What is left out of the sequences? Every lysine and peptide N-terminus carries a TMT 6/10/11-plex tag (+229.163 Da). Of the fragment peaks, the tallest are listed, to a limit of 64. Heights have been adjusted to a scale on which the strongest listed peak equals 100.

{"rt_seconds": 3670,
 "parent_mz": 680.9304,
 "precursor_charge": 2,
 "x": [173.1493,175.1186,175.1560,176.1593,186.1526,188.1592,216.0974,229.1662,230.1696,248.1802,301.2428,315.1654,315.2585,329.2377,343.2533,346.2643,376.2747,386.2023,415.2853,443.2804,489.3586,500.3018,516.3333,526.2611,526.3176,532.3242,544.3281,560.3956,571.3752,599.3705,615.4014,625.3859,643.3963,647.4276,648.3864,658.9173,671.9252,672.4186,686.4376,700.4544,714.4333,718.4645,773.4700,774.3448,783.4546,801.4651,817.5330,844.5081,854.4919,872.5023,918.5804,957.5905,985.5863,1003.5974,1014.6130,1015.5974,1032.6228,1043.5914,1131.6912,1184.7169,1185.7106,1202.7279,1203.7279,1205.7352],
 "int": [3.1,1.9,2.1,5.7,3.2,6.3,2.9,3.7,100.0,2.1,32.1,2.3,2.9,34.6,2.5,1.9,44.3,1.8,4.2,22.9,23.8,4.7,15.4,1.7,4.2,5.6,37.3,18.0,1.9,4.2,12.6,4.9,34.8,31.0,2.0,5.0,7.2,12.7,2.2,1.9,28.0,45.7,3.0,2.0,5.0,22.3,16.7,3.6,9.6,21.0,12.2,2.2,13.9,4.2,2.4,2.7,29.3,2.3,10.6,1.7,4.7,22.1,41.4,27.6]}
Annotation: 376.2747 y1, 489.3586 y2, 560.3956 y3, 647.4276 y4, 718.4645 y5, 817.5330 y6, 918.5804 y7, 1032.6228 y8, 329.2377 b1, 443.2804 b2, 544.3281 b3, 643.3963 b4, 714.4333 b5, 801.4651 b6, 872.5023 b7, 985.5863 b8, 700.4544 y5-H2O, 1014.6130 y8-H2O, 1015.5974 y8-NH3, 526.3176 b3-H2O, 625.3859 b4-H2O, 783.4546 b6-H2O, 854.4919 b7-H2O, 301.2428 a1, 415.2853 a2, 516.3333 a3, 615.4014 a4, 686.4376 a5, 773.4700 a6, 844.5081 a7, 957.5905 a8, 671.9252 prec-H2O++, 672.4186 prec-NH3++, 216.0974 int(NT), 315.1654 int(NTV), 386.2023 int(NTVA), 230.1696 tag ion
Proposed peptide: VNTVASALK, 99%
Elemental formula: C55[13C]8H111N13[15N]2O17 | Theoretical neutral mass: 1359.8491 Da | Error: -2.1 ppm | Bonds covered: 8 of 8 | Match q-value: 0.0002 | Protein's organism: Drosophila melanogaster | Precursor neutral mass: 1359.846 Da

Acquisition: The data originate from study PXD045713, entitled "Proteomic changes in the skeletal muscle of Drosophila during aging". Origin (species): Drosophila melanogaster. Sample conditions: run type: fraction series; strain: w1118; material: thorax (skeletal muscle), male; mixed conditions: age 1 week and 8 weeks; fraction: 5. Digestion: trypsin. Which instrument and fragmentation? Orbitrap Fusion and HCD.